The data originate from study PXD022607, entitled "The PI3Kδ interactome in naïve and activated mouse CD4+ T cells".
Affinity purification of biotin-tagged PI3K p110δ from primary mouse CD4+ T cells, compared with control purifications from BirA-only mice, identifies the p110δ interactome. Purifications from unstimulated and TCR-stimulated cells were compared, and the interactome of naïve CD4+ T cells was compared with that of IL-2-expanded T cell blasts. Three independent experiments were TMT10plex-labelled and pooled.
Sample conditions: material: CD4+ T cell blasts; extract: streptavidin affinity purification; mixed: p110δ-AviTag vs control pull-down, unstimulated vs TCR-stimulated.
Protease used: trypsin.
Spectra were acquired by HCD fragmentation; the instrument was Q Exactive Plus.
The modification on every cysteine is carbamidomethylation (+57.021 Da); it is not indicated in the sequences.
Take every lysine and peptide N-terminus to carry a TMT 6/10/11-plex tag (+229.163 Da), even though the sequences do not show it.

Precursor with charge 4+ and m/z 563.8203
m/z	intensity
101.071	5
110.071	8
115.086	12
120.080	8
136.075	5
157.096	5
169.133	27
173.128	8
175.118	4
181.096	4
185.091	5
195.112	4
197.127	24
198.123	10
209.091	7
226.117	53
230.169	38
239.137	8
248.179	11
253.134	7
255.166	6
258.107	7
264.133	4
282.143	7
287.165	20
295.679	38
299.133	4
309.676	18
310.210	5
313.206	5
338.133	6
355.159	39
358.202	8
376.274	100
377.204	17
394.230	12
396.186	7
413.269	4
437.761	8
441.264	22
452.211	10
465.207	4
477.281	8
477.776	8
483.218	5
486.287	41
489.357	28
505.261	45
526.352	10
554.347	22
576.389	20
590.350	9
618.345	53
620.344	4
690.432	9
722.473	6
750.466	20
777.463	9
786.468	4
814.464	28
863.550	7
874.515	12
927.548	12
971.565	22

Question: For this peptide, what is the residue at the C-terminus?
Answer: K, lysine.

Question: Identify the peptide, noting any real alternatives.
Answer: M(ox)QIPVLPQEPPSNSLK
Conf.: 99%
Other contenders: -

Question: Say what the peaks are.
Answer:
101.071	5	imm(Q)
110.071	8	unknown
115.086	12	unknown
120.080	8	unknown
136.075	5	unknown
157.096	5	int(PS-CO)
169.133	27	int(PV-CO)
173.128	8	unknown
175.118	4	unknown
181.096	4	unknown
185.091	5	int(PS)
195.112	4	int(PP)
197.127	24	int(PV)
198.123	10	int(PQ-CO)
209.091	7	unknown
226.117	53	int(PQ)
230.169	38	whole tag
239.137	8	unknown
248.179	11	unknown
253.134	7	unknown
255.166	6	unknown
258.107	7	int(QE)
264.133	4	int(PPS-H2O)
282.143	7	int(PPS)
287.165	20	unknown
295.679	38	unknown
299.133	4	int(PSN)
309.676	18	unknown
310.210	5	int(IPV)
313.206	5	unknown
338.133	6	unknown
355.159	39	int(PQE)
358.202	8	unknown
376.274	100	y1
377.204	17	b1
394.230	12	unknown
396.186	7	int(PPSN)
413.269	4	unknown
437.761	8	y6 2+
441.264	22	b2-CH4SO
452.211	10	int(PQEP)
465.207	4	unknown
477.281	8	y7-H2O 2+
477.776	8	y7-NH3 2+
483.218	5	int(PPSNS)
486.287	41	y7 2+
489.357	28	y2
505.261	45	b2
526.352	10	unknown
554.347	22	b3-CH4SO
576.389	20	y3
590.350	9	a3
618.345	53	b3
620.344	4	unknown
690.432	9	y4
722.473	6	unknown
750.466	20	b5-CH4SO
777.463	9	y5
786.468	4	a5
814.464	28	b5
863.550	7	b6-CH4SO
874.515	12	y6
927.548	12	b6
971.565	22	y7

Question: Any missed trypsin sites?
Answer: Missed sites: 0.

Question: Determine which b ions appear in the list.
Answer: b1, b2, b3, b5 and b6.

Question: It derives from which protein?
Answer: Transcriptional regulator Kaiso (Zbtb33, Q8BN78), residues 373 to 388.